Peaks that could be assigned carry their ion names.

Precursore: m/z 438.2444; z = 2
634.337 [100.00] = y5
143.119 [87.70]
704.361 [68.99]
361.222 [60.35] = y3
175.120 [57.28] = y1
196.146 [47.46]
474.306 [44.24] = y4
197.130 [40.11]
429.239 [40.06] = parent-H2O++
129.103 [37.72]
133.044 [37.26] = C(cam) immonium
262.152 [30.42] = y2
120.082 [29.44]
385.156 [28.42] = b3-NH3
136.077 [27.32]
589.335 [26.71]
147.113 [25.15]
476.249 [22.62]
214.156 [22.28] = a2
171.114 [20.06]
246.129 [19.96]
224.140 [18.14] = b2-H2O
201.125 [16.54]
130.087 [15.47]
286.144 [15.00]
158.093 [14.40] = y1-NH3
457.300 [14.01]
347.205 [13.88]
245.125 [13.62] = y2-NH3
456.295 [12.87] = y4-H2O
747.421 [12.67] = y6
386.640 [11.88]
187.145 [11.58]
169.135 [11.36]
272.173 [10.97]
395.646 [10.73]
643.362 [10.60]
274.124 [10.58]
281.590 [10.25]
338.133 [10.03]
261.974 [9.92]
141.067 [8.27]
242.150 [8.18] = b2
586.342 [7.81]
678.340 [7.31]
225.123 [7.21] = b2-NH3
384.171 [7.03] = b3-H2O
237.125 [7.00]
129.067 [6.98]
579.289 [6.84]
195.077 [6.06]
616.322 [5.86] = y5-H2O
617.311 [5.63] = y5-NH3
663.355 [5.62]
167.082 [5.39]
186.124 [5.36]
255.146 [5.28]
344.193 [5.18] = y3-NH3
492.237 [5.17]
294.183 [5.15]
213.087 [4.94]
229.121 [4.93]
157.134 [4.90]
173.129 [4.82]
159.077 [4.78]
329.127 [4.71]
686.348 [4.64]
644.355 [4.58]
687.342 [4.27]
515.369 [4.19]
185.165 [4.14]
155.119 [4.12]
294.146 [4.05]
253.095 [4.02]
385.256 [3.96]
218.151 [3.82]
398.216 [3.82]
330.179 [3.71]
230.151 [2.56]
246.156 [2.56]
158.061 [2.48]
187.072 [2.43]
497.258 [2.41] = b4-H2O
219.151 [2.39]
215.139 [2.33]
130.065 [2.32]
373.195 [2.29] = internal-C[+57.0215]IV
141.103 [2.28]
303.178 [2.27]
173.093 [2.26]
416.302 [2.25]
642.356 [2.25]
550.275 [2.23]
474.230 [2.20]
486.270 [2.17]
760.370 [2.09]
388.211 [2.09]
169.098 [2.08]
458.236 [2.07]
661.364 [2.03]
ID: QLC[+57.0215]IVSR
Est. probability: 0.99
Elemental formula: C36H66N12O11S
Calculated monoisotopic mass: 874.4695 Da
Precursor error: +5.4 ppm
Bond coverage: 6 of 6
From protein: Serine/threonine-protein phosphatase PP1 isozyme 2 (TOPP2, P48482)
Protein positions: 43-49
Neutral mass: 874.474 Da

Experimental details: Material from Arabidopsis thaliana was analysed. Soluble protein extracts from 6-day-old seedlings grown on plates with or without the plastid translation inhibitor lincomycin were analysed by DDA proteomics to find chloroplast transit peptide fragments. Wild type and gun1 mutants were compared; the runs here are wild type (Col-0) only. Conditions of this sample: strain: Col-0; genotype: wild type; material: seedlings (cotyledons); treatment: lincomycin; time: 6 days after sowing; extract: soluble protein fraction. The protease used was trypsin. The instrument in this experiment was Q Exactive.